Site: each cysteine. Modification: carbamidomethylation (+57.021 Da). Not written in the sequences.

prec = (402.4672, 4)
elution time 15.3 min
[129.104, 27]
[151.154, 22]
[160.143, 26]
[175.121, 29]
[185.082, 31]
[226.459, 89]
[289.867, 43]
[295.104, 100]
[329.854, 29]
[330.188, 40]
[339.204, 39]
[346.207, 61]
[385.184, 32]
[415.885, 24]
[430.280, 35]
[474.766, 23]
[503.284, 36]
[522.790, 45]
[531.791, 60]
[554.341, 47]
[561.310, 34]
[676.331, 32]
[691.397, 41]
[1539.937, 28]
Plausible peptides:
1) APQFTGGGTVHGPKPR: 90%
Modified residues: none; Monoisotopic mass: 1605.8376 Da; Error: +1.3 ppm; Share of listed intensity explained: 35%; Cleavages seen: 6 of 15; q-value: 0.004; Neutral mass: 1605.840 Da; Residues whose order the peaks leave open: A1-T5, G8-V10, G12-P15
Fragment annotation: y1 +R = 175.121, y5 = 554.341, y6 +H = 691.397, y6^2 = 346.207, y9^2 +GTV = 474.766, y10^2 +G = 503.284, y11^2 +G = 531.791, y11-H2O^2 = 522.790

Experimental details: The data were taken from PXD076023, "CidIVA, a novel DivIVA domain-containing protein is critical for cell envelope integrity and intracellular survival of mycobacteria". Conditions of this sample: organism: Mycobacterium smegmatis; material: cell lysate immunoprecipitate; treatment: anti-FLAG pull-down; time: 12 h growth. Cleavage enzyme: trypsin. MS/MS on orbitrap, fragmentation by HCD.